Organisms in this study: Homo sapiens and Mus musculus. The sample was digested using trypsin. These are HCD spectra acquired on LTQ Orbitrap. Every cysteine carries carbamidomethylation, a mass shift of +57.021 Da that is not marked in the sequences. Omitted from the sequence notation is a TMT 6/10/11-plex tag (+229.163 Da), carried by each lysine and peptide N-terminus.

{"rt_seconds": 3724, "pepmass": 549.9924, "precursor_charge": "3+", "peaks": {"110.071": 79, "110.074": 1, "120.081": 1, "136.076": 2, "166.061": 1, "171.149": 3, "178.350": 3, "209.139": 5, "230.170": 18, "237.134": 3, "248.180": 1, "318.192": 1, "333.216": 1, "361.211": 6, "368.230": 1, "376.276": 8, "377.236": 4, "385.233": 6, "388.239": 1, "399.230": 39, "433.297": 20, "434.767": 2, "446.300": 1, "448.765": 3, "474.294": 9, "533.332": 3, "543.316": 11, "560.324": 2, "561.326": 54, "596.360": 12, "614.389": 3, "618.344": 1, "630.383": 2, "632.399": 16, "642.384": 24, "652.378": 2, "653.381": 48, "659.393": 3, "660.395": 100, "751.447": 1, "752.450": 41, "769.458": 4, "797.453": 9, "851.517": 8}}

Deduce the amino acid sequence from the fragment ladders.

Since the precursor at m/z 549.9924 has charge 3+, its neutral mass is 1646.955 Da.

The y ions, taken from the C-terminus, build up from water plus a proton (19.018):
y1 376.276: +357.258 = K(+229.16)
y2 433.297: +57.021 = G
y3 596.360: +163.063 = Y
y4 653.381: +57.021 = G
y5 752.450: +99.069 = V
y6 851.517: +99.067 = V
Gap between the last y ion and the whole peptide (MH+): 796.45 = an open gap

The b-ion series, read from the N-terminus, with a start of 1.007 (one proton):
b1 361.211: +360.204 = M with the terminal +229.16
b2 474.294: +113.083 = L/I
b3 561.326: +87.032 = S
b4 660.395: +99.069 = V
b5 797.453: +137.058 = H

The match is MLSVHVVGYGK (calculated mass 1646.958 Da). The steps do not tell L from I, so the letters chosen there are not shown by the ladders.

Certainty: confident, 99%
Fragment assignments:
immonium H 110.071
immonium Y 136.076
int(VH-CO) 209.139
whole tag 230.170
int(VH) 237.134
a(1) 333.216
b(1) 361.211
y(1) 376.276
b(5)++ 399.230
y(2) 433.297
a(2) 446.300
b(6)++ 448.765
b(2) 474.294
a(3) 533.332
b(3)-H2O 543.316
b(3) 561.326
y(3) 596.360
a(4) 632.399
b(4)-H2O 642.384
y(4) 653.381
b(4) 660.395
y(5) 752.450
a(5) 769.458
b(5) 797.453
y(6) 851.517